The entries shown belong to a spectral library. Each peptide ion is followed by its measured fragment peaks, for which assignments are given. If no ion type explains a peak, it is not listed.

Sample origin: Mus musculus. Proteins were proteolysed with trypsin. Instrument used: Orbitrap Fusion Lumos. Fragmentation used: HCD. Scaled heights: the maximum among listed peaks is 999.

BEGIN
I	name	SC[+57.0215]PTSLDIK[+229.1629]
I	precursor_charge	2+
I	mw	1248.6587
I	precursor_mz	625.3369
171.077  26 internal TS-18; 171.113  203 internal PT-28; 173.129  36 internal SL-28; 181.097  83 internal PT-18; 189.087  21 internal TS; 199.108  156 internal PT;
201.123  33 internal SL; 220.075  91 a2; 230.170  144 tag ion; 248.070  233 b2; 268.129  230 internal PTS-18; 286.140  95 internal PTS;
316.151  39 internal SLD; 359.139  18 internal C[+57.0215]PT; 376.276  666 y1; 399.224  22 internal PTSL; 417.199  34 internal TSLD; 428.160  21 b4-18;
489.360  999 y2; 501.806  73 y7^2+; 514.251  149 internal PTSLD; 586.377  23 y3-18; 604.387  880 y3; 717.471  406 y4;
786.493  59 y5-18; 804.503  846 y5; 887.540  62 y6-18; 905.551  444 y6; 984.593  68 y7-18; 1002.603  614 y7
END
ID confidence: 99%

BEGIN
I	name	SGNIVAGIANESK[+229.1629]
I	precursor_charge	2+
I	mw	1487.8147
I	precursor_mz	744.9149
145.061  96 b2; 172.072  40 internal GN; 200.139  71 internal NI-28; 228.134  72 internal NI; 230.170  273 tag ion; 231.109  66 a3;
242.150  41 internal AGI; 259.104  618 b3; 285.156  39 internal GNI; 344.193  303 a4; 372.188  262 b4; 376.276  260 y1;
443.261  49 a5; 454.230  82 b5-17; 463.308  488 y2; 471.256  51 b5; 574.340  72 y3-18; 592.350  233 y3;
599.314  40 b7; 689.367  53 y4-17; 706.393  484 y4; 760.405  51 y5-17; 777.430  929 y5; 890.514  194 y6;
930.508  44 y7-17; 947.535  834 y7; 1000.562  47 y8-18; 1001.545  64 y8-17; 1018.572  999 y8; 1117.640  406 y9
END
ID confidence: 99%

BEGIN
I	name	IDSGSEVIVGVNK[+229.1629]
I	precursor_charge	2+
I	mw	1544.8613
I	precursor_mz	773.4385
201.123  56 a2; 217.082  77 internal SE; 229.118  117 b2; 230.170  511 tag ion; 274.103  57 internal GSE; 316.150  86 b3;
361.136  80 internal SGSE; 373.172  62 b4; 376.276  422 y1; 442.194  117 b5-18; 460.204  85 b5; 490.319  497 y2;
571.236  83 b6-18; 589.247  63 b6; 589.387  192 y3; 646.409  999 y4; 670.304  62 b7-18; 688.315  79 b7;
745.478  723 y5; 858.561  406 y6; 957.631  96 y7
END
ID confidence: 99%